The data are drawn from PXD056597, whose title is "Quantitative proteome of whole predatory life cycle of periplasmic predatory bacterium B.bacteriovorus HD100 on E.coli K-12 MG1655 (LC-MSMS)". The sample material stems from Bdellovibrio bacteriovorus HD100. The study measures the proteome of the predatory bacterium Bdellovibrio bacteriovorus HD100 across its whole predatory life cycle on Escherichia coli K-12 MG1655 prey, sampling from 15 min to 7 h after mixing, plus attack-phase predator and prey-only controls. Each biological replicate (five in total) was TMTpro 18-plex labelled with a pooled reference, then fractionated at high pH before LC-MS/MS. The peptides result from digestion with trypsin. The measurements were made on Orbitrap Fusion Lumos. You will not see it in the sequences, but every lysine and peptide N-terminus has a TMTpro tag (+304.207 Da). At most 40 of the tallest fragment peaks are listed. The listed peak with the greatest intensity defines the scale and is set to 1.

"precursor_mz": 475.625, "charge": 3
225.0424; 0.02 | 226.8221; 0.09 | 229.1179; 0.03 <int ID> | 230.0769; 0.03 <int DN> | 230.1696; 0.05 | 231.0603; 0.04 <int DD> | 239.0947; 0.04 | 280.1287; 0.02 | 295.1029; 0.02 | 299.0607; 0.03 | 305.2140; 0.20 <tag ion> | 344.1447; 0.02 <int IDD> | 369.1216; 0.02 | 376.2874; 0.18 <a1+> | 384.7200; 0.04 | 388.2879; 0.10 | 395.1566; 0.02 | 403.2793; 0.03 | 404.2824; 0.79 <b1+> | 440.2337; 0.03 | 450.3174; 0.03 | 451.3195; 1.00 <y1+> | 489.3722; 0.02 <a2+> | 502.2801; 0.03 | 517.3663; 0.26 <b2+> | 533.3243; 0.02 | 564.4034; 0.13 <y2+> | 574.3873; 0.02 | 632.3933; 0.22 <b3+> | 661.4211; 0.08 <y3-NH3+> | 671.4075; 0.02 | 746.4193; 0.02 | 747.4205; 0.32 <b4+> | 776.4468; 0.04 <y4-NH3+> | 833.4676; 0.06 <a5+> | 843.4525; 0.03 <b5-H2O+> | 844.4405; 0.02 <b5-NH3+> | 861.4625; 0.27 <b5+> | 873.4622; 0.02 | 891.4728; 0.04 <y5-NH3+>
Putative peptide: VIDDNLK
Confidence: 98%
Mods: only the fixed ones | Calculated monoisotopic mass: 1423.8532 Da | Matched intensity: 85% | Bond coverage: 6 of 6 | Organism: Bdellovibrio bacteriovorus | Precursor neutral mass: 1423.853 Da | Residues whose order the peaks leave open: none